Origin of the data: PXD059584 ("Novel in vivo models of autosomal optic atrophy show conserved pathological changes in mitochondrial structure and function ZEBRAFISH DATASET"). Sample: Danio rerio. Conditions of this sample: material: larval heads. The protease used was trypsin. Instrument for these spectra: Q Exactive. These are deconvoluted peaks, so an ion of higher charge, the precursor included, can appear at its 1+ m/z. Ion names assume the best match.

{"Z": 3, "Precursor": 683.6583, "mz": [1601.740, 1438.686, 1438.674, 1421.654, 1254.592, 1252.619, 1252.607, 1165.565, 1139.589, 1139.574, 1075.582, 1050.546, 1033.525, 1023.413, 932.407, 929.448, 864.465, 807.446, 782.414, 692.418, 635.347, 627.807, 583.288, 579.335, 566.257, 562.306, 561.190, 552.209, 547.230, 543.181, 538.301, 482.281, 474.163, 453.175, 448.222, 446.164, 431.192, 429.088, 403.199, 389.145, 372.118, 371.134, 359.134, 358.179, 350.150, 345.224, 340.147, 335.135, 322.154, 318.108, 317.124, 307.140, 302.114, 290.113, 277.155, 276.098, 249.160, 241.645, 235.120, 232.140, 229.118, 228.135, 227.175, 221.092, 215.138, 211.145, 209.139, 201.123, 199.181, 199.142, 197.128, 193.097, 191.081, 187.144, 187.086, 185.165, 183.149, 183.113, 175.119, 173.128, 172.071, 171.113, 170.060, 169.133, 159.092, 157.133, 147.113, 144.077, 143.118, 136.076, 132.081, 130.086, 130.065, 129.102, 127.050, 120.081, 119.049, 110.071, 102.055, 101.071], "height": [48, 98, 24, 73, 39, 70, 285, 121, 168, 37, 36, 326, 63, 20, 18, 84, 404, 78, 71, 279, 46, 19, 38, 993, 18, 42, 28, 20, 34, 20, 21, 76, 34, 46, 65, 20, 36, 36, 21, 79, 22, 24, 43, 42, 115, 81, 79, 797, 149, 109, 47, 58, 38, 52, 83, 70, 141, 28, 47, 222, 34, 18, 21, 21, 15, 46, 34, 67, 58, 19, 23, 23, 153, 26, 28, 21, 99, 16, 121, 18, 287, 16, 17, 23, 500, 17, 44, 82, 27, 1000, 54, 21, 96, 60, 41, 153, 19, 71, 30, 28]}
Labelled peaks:
  175.119 y(1) +R
  232.140 y(2) +G
  345.224 y(3) +I
  482.281 y(4) +H
  241.645 y(4)++
  579.335 y(5) +P
  692.418 y(6) +I
  807.446 y(7) +D
  864.465 y(8) +G
  1050.546 y(9) +W
  1165.565 y(10) +D
  583.288 y(10)++
  1252.607 y(11) +S
  1438.686 y(12) +W
  1601.740 y(13) +Y
  172.071 b(2) +NG
  335.135 b(3) +Y
  448.222 b(4) +L
  562.306 y(5)-NH3
  1033.525 y(9)-NH3
  1421.654 y(12)-NH3
  317.124 b(3)-H2O
  318.108 b(3)-NH3
  431.192 b(4)-NH3
  144.077 a(2)
  307.140 a(3)
  143.118 IG-CO internal
  171.113 IG internal
  183.149 IP-CO internal
  193.097 GY-CO internal
  201.123 DI-CO internal
  211.145 IP internal
  221.092 GY internal
  229.118 DI internal
  235.120 PH internal
  249.160 YL-CO internal
  277.155 YL internal
  302.114 DW internal
  322.154 YW-CO internal
  350.150 YW internal
  359.134 DWG internal
  371.134 WSD-H2O internal
  389.145 WSD internal
  446.164 SDWG internal
  474.163 DWGD internal
  552.209 YWSD internal
  110.071 imm H
  136.076 imm Y
  159.092 imm W
Possible sequences: {"NGYLYWSDWGDIPHIGR": 0.99}
Modified residues: none | Molecular formula: C96H129N25O26 | Calculated monoisotopic mass: 2047.9541 Da | Error: -0.5 ppm | Matched intensity: 78% | Bond coverage: 15 of 16 | From protein: Prolow-density lipoprotein receptor-related protein 1 isoform X1 (lrp1aa, A0AC58GRC7) | Protein positions: 3175-3191 | Taxon: Danio rerio | Observed mass: 2047.953 Da | Order not shown by the fragments: N1-G2